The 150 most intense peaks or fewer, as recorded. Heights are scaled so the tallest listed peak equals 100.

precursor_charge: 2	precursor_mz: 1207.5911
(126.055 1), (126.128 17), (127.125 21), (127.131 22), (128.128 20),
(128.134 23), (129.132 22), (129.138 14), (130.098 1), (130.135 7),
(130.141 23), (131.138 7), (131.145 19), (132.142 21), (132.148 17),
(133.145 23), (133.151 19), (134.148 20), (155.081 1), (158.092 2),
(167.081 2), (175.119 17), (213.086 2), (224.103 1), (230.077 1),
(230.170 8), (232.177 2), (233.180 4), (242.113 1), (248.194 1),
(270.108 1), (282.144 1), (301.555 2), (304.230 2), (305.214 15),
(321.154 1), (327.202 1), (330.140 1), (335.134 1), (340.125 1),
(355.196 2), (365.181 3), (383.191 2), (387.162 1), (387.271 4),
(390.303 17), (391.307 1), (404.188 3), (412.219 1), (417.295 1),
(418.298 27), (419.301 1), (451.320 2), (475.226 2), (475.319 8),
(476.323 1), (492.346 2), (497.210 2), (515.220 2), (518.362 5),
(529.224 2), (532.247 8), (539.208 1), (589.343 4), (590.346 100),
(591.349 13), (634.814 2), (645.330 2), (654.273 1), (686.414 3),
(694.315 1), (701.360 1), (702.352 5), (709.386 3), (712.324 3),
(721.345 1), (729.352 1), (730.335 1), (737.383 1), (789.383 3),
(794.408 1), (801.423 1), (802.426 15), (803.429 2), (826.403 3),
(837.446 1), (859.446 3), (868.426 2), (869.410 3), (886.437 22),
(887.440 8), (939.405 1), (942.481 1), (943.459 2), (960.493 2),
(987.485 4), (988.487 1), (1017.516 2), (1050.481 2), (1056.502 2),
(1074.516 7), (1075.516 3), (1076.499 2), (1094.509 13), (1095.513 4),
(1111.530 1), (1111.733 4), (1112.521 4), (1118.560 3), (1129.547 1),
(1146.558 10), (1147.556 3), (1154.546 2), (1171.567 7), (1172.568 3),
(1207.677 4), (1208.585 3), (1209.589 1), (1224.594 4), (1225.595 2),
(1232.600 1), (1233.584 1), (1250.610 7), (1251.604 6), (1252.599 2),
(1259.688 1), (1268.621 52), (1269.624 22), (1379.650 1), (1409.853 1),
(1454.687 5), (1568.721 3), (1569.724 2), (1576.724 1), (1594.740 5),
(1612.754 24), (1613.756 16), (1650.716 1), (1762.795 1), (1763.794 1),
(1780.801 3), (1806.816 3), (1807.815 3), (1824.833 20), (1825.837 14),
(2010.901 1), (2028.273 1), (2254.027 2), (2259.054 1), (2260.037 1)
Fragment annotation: 126.128 = tag reporter, 127.125 = tag reporter, 127.131 = tag reporter, 128.128 = tag reporter, 128.134 = tag reporter, 129.132 = tag reporter, 129.138 = tag reporter, 130.135 = tag reporter, 130.141 = tag reporter, 131.138 = tag reporter, 131.145 = tag reporter, 132.142 = tag reporter, 132.148 = tag reporter, 133.145 = tag reporter, 133.151 = tag reporter, 134.148 = tag reporter, 158.092 = y1-NH3, 175.119 = y1, 213.086 = internal DP, 224.103 = internal PSG-H2O, 230.077 = internal GGD, 242.113 = internal PSG, 270.108 = internal GDP, 282.144 = internal PPS, 305.214 = whole tag, 330.140 = y3-NH3, 355.196 = internal PSGL, 383.191 = internal PPST, 387.162 = y4-NH3, 390.303 = a1, 391.307 = a1 isotope, 404.188 = y4, 412.219 = internal PSGLG, 418.298 = b1, 419.301 = b1 isotope, 475.226 = y5, 475.319 = b2, 476.323 = b2 isotope, 515.220 = y6-NH3, 532.247 = y6, 590.346 = b3, 591.349 = b3 isotope, 634.814 = y14^2+, 645.330 = y7, 702.352 = y8, 789.383 = y9, 802.426 = b5, 803.429 = b5 isotope, 859.446 = b6, 868.426 = y10-H2O, 869.410 = y10-NH3, 886.437 = y10, 887.440 = y10 isotope, 942.481 = b7-H2O, 960.493 = b7, 987.485 = y11, 988.487 = y11 isotope, 1017.516 = b8, 1056.502 = y12-H2O, 1074.516 = y12, 1075.516 = y12 isotope, 1118.560 = a9, 1146.558 = b9, 1147.556 = b9 isotope, 1154.546 = y13-NH3, 1171.567 = y13, 1172.568 = y13 isotope, 1250.610 = y14-H2O, 1251.604 = y14-H2O isotope, 1252.599 = y14-H2O 2nd isotope, 1268.621 = y14, 1269.624 = y14 isotope, 1379.650 = y15-H2O, 1454.687 = y16, 1594.740 = y18-H2O, 1612.754 = y18, 1613.756 = y18 isotope, 1806.816 = y20-H2O, 1807.815 = y20-H2O isotope, 1824.833 = y20, 1825.837 = y20 isotope
Possible identities: {"(tmtpro)-LGDPDGTGEPPSTPSGLGAGGDR": "99%"}
Formula: C94[13C]7H161N27[15N]2O39
Precursor mass error: -0.2 ppm
Intensity explained: 85%
Source protein: DM1 locus, WD repeat containing (Dmwd, F1M3D2)
Position in protein: 100-122
Protein's organism: Rattus norvegicus
Observed mass: 2413.168 Da
Order taken from the database: P4-D5, G20-D22

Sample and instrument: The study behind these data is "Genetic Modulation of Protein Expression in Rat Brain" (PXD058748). The sample material stems from Rattus norvegicus. Proteins were proteolysed with trypsin. The instrument in this experiment was Orbitrap Fusion; ions were fragmented by HCD.